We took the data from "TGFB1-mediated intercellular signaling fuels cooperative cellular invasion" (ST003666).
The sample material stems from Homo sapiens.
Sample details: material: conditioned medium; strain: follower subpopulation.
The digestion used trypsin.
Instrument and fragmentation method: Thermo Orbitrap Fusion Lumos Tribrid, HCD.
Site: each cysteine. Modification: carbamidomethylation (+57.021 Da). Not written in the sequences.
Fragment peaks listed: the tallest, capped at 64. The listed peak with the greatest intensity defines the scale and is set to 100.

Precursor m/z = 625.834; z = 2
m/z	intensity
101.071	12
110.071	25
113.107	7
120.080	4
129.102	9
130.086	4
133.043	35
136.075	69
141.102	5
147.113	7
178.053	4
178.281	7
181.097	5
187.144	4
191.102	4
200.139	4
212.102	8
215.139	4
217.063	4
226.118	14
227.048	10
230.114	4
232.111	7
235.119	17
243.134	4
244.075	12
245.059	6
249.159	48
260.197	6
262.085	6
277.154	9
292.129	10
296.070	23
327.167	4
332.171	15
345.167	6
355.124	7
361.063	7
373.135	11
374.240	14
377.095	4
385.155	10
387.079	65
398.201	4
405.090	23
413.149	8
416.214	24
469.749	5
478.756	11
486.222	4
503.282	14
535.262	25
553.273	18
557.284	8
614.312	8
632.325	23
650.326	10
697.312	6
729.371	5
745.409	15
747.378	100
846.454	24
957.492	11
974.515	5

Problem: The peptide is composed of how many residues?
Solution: It has 10 residues.

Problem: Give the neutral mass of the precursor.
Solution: 1249.653 Da, from (m/z − 1.00728) × 2.

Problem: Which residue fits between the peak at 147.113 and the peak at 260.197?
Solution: The spacing comes out at 113.084. That corresponds to leucine or isoleucine (L/I), residue mass 113.084.

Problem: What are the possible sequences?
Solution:
- LYQTIEENIK	very strong, 99%

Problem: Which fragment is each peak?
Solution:
136.075  imm(Y)
249.159  a_2
846.454  y_7
632.325  y_5
745.409  y_6
503.282  y_4
374.240  y_3
101.071  imm(Q)
957.492  y_8-17
478.756  y_8-18^2
373.135  internal-EEN
277.154  b_2
129.102  y_1-18
614.312  y_5-18
355.124  internal-EEN-18
147.113  y_1
260.197  y_2
974.515  y_8
486.222  internal-IEEN
130.086  y_1-17

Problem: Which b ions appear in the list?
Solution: b2.

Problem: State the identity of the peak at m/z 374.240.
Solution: Identity of m/z 374.240: y_3 - the last 3 residues (NIK), charge 1+.

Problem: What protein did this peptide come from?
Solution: Integral membrane protein 2B (ITM2B, Q9Y287), residues 111 to 120.